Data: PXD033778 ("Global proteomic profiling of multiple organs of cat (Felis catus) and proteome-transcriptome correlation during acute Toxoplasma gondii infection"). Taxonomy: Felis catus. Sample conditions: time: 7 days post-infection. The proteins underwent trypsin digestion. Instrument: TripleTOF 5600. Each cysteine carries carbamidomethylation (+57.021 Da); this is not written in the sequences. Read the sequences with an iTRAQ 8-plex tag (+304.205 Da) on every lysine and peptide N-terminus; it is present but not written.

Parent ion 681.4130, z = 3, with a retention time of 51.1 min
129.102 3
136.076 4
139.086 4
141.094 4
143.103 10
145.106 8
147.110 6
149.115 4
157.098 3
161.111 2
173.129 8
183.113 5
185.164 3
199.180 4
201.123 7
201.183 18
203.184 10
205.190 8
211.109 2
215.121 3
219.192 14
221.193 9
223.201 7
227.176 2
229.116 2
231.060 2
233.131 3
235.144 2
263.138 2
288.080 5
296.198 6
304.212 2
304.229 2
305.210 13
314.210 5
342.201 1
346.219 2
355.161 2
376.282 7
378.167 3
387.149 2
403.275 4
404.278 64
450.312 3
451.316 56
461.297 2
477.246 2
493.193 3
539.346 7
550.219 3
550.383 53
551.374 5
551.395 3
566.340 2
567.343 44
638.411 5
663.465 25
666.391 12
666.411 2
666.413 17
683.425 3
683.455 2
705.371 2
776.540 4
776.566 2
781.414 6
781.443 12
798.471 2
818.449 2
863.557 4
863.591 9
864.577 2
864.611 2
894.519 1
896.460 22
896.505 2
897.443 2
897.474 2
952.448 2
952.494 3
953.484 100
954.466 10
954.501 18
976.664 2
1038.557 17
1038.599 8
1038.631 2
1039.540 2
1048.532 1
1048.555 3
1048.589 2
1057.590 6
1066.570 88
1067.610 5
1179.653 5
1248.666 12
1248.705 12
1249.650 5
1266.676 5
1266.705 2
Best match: VYVDDGLISLLVK
Confidence in the match: 99%
Modified residues: only the fixed ones; Molecular formula: C81[13C]14H160N20[15N]2O26; Calculated monoisotopic mass: 2041.2285 Da; Precursor error: -5.5 ppm; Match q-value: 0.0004; Protein: Pyruvate kinase PKM (PKM, P11979); Location: 174-186; Species: Felis catus; Residues the ladder does not order: none
Fragment assignments:
451.316,y1
550.383,y2
663.465,y3
776.566,y4
863.591,y5
976.664,y6
404.278,b1
567.343,b2
666.413,b3
781.443,b4
896.460,b5
953.484,b6
1066.570,b7
1179.653,b8
1266.676,b9
1048.555,b7-18
1248.666,b9-18
376.282,a1
539.346,a2
638.411,a3
173.129,internal-IS-28
183.113,internal-IS-18
199.180,internal-LI-28
201.123,internal-IS
227.176,internal-LI
231.060,internal-DD
235.144,internal-YV-28
263.138,internal-YV
288.080,internal-DDG
378.167,internal-YVD
387.149,internal-VDDG
493.193,internal-YVDD
136.076,imm. Y
305.210,intact tag